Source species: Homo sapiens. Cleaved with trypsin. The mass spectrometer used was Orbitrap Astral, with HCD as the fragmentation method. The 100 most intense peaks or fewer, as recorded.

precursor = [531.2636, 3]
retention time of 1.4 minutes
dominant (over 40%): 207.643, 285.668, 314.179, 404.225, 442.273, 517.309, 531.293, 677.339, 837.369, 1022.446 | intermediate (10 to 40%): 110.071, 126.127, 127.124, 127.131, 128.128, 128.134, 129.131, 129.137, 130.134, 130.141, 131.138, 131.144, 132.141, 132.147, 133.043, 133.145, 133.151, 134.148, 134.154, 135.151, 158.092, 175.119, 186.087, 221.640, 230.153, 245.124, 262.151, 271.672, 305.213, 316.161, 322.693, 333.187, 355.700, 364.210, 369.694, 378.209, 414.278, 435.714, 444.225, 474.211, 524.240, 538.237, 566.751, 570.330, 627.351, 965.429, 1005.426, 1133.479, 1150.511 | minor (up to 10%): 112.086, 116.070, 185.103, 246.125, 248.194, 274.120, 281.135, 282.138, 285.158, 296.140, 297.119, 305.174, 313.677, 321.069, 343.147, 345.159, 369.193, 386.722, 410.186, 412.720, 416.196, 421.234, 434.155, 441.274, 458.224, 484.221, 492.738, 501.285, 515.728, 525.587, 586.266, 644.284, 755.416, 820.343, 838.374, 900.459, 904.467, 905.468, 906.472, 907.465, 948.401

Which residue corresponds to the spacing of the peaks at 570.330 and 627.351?
With a residue mass of 57.021, glycine (G) matches the gap of 57.021.

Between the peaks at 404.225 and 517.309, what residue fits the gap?
Taking the difference yields 113.084, in agreement with leucine or isoleucine (L/I), residue mass 113.084.

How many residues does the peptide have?
Residues: 11.

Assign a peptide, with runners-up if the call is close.
1. (+304.21)-HQGQC(+57.02)C(+57.02)IAASR (confidence 0.99)

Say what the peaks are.
175.119 (y1), 262.151 (y2), 333.187 (y3), 404.225 (y4), 517.309 (y5), 677.339 (y6), 837.369 (y7), 965.429 (y8), 1022.446 (y9), 1150.511 (y10), 442.273 (b1), 221.640 (b1^2+), 570.330 (b2), 285.668 (b2^2+), 627.351 (b3), 314.179 (b3^2+), 755.416 (b4), 378.209 (b4^2+), 458.224 (b5^2+), 538.237 (b6^2+), 158.092 (y1-NH3), 245.124 (y2-NH3), 316.161 (y3-NH3), 820.343 (y7-NH3), 410.186 (y7-H2O^2+), 948.401 (y8-NH3), 474.211 (y8-H2O^2+), 1005.426 (y9-NH3), 1133.479 (y10-NH3), 566.751 (y10-H2O^2+), 305.174 (b3-H2O^2+), 369.694 (b4-NH3^2+), 586.266 (b7-NH3^2+), 414.278 (a1), 525.587 (precursor-NH3^3+), 186.087 (QG internal), 246.125 (C(+57.02)I-CO internal), 274.120 (C(+57.02)I internal), 321.069 (C(+57.02)C(+57.02) internal), 345.159 (C(+57.02)IA internal), 416.196 (C(+57.02)IAA internal), 434.155 (C(+57.02)C(+57.02)I internal), 110.071 (Imm-H), 112.086 (Imm-R-NH3), 133.043 (Imm-C(cam)), 305.213 (intact tag), 126.127 (reporter), 127.124 (reporter), 127.131 (reporter), 128.128 (reporter), 128.134 (reporter), 129.131 (reporter), 129.137 (reporter), 130.134 (reporter), 130.141 (reporter), 131.138 (reporter), 131.144 (reporter), 132.141 (reporter), 132.147 (reporter), 133.145 (reporter), 133.151 (reporter), 134.148 (reporter), 134.154 (reporter), 135.151 (reporter), 838.374 (y7 iso1)

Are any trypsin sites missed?
No missed sites.

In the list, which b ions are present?
b1, b2, b3, b4, b5 and b6.